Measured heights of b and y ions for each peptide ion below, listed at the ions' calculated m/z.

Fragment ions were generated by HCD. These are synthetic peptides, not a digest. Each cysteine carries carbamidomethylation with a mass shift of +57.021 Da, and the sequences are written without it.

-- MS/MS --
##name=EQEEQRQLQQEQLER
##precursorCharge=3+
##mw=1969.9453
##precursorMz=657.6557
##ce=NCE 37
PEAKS
175.119=410 y1
258.108=220 b2
304.162=130 y2
387.151=40 b3
417.246=200 y3
545.304=400 y4
664.357=250 y10++
674.347=410 y5
728.387=470 y11++
792.908=470 y12++
800.353=40 b6
802.405=619 y6
857.429=999 y13++
921.459=40 y14++
928.412=50 b7
930.464=380 y7
1041.496=40 b8
1043.548=100 y8
1169.555=60 b9
1171.607=80 y9
1297.613=20 b10

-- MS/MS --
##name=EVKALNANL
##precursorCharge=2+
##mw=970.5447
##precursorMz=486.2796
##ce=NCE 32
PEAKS
132.102=999 y1
229.118=505 b2
246.145=388 y2
317.182=35 y3
328.192=35 b6++
357.213=106 b3
363.711=35 b7++
428.250=376 b4
541.334=247 b5
655.377=270 b6
726.414=329 b7
743.441=153 y7
840.457=141 b8

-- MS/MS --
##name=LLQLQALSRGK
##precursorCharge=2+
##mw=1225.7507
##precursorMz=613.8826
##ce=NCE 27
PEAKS
227.175=250 b2
355.234=749 b3
500.799=999 y9++
557.341=500 y10++
631.389=500 y6
759.447=749 y7
872.531=749 y8
1000.590=500 y9

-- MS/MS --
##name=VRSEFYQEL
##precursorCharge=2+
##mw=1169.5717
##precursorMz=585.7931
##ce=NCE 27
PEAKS
132.102=220 y1
256.177=40 b2
261.145=120 y2
389.203=60 y3
391.695=130 b6++
455.725=170 b7++
472.251=120 b4
520.246=180 b8++
552.266=30 y4
619.320=579 b5
782.383=799 b6
910.442=999 b7
1039.484=430 b8